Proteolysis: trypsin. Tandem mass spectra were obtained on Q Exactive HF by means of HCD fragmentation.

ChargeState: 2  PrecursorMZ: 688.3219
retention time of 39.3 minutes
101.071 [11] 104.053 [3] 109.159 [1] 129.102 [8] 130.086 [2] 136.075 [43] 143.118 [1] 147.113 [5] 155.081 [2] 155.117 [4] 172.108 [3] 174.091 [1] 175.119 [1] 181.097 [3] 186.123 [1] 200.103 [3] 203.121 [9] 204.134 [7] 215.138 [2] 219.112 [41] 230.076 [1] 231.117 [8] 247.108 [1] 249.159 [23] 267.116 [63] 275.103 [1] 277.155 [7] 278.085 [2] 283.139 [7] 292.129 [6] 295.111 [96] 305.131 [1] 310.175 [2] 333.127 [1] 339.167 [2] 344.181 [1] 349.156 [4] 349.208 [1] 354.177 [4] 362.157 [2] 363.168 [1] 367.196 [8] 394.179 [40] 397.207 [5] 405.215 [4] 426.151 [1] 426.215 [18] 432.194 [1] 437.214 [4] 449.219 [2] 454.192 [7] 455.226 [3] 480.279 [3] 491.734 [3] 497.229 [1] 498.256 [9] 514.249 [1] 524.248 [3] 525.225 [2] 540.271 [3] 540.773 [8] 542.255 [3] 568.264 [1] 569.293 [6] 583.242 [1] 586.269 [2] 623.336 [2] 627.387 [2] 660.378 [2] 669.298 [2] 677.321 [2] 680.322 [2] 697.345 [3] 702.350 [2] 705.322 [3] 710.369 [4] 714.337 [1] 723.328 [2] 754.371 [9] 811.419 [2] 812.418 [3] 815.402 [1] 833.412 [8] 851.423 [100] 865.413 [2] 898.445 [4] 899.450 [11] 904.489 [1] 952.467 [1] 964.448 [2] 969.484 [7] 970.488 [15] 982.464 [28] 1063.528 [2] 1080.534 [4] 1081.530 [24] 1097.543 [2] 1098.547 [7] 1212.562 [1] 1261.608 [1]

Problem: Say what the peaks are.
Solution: 147.113 (y1 +K) | 310.175 (y2 +Y) | 397.207 (y3 +S) | 498.256 (y4 +T) | 569.293 (y5 +A) | 697.345 (y6 +Q) | 754.371 (y7 +G) | 851.423 (y8 +P) | 426.215 (y8(2+)) | 982.464 (y9 +M) | 491.734 (y9(2+)) | 1081.530 (y10 +V) | 1212.562 (y11 +M) | 295.111 (b2 +YM) | 394.179 (b3 +V) | 129.102 (y1-H2O) | 130.086 (y1-NH3) | 680.322 (y6-NH3) | 833.412 (y8-H2O) | 964.448 (y9-H2O) | 1063.528 (y10-H2O) | 267.116 (a2) | 155.081 (int(PG)) | 172.108 (int(QA-CO)) | 200.103 (int(QA)) | 203.121 (int(MV-CO)) | 231.117 (int(MV)) | 283.139 (int(PGQ)) | 354.177 (int(PGQA)) | 362.157 (int(MVM)) | 455.226 (int(PGQAT)) | 542.255 (int(PGQATS)) | 101.071 (imm(Q)) | 104.053 (imm(M)) | 136.075 (imm(Y))

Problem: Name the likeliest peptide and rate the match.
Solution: YMVMPGQATSYK, probability 0.99

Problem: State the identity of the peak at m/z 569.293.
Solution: The peak at m/z 569.293 is assigned to y5, which represents the last 5 residues (ATSYK), charge 1+.

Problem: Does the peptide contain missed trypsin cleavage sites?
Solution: None present.